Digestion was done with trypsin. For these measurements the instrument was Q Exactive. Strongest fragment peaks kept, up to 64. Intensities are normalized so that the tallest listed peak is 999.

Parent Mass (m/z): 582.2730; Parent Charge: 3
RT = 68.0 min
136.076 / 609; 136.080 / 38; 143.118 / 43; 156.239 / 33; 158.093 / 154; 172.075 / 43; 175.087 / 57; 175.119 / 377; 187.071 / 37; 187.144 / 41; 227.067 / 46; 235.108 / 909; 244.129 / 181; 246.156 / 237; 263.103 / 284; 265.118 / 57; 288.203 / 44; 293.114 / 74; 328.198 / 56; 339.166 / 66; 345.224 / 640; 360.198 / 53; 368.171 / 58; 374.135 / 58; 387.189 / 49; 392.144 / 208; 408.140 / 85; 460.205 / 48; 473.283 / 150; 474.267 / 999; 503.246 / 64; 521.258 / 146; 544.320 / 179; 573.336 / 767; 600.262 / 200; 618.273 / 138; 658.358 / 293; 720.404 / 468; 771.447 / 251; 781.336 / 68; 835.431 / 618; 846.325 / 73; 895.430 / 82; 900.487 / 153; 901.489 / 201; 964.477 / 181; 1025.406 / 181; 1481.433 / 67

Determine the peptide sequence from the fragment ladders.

The uncharged mass of the precursor at m/z 582.2730 (3+) is 1743.797 Da.

y ladder, read from the C-terminal end, beginning with water plus a proton (19.018):
y1 175.119: +156.101 = R
y2 288.203: +113.084 = L/I
y3 345.224: +57.021 = G
y4 474.267: +129.043 = E
y5 573.336: +99.069 = V
y6 720.404: +147.068 = F
y7 835.431: +115.027 = D
y8 964.477: +129.046 = E
From: last y ion; to: whole peptide (MH+); difference: 780.33 = a stretch of undetermined residues

Beginning at a proton (1.007), read the b ions from the N-terminus:
b2 244.129: +243.122 = perhaps D + K, or R + S (order unknown)
b4 460.205: +216.076 = perhaps D + T, or E + S (order unknown)
b6 618.273: +158.068 = perhaps A + S, or G + T (order unknown)
b7 781.336: +163.063 = Y
b9 1025.406: +244.070 = perhaps D + E, or M(+15.99) + P (order unknown)

That gives {243.122}{216.076}{158.068}YEDFVEGLR; these steps do not settle the rest. L is written for L/I.

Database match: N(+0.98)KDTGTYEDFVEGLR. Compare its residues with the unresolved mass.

243.122 = N(+0.98)K (calculated 243.122)
216.076 = DT (calculated 216.075)
158.068 = GT (calculated 158.069)
Calculated mass 1743.795 Da; observed 1743.797 Da.

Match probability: 0.99
Assigned peaks:
m/z 136.076: Y immonium
m/z 158.093: y_1-NH3
m/z 175.119: y_1
m/z 187.071: int(EG)
m/z 235.108: int(DF-CO)
m/z 244.129: b_2
m/z 263.103: int(DF)
m/z 265.118: int(TY)
m/z 288.203: y_2
m/z 293.114: int(YE)
m/z 328.198: y_3-NH3
m/z 345.224: y_3
m/z 374.135: int(EDF-H2O)
m/z 392.144: int(EDF)
m/z 408.140: int(YED)
m/z 460.205: b_4
m/z 474.267: y_4
m/z 573.336: y_5
m/z 600.262: b_6-H2O
m/z 618.273: b_6
m/z 720.404: y_6
m/z 781.336: b_7
m/z 835.431: y_7
m/z 964.477: y_8
m/z 1025.406: b_9